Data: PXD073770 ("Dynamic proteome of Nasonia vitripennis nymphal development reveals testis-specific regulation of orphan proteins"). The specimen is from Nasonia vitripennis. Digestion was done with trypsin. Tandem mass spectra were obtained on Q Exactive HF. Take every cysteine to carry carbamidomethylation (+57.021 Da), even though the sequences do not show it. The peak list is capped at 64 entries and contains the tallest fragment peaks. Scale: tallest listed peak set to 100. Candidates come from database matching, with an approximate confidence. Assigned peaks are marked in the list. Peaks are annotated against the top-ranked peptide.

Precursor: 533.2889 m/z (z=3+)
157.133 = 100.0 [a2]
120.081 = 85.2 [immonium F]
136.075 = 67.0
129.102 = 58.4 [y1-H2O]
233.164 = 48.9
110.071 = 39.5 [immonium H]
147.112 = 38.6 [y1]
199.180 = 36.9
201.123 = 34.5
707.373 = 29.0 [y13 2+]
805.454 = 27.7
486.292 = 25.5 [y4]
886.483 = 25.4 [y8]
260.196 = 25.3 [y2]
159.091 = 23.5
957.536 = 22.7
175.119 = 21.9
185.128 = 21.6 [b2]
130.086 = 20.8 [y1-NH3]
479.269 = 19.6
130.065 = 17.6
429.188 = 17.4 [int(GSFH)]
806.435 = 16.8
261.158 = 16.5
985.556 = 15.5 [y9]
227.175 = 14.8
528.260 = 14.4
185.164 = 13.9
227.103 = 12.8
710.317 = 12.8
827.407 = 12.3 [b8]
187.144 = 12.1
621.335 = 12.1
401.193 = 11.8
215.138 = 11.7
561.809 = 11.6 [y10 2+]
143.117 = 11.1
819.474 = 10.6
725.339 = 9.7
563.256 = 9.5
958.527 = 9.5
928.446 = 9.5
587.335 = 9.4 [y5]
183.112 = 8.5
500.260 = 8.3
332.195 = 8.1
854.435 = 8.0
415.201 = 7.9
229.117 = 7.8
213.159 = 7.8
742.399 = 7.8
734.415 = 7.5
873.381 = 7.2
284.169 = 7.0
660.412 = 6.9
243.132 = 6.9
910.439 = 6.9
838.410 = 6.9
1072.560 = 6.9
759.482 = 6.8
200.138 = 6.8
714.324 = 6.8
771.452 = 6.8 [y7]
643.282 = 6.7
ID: AIGSFHVDAITPEIK (confidence 99%)
Modified residues: none | Formula: C73H116N18O22 | Calculated mass: 1596.8512 Da | Intensity explained: 44% | Bonds covered: 9 of 14 | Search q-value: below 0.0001 | From protein: Vitellogenin domain-containing protein (A0A7M7GF21) | Taxon: Nasonia vitripennis | Order not shown by the fragments: A1-I2, G3-F5, A9-I10, P12-E13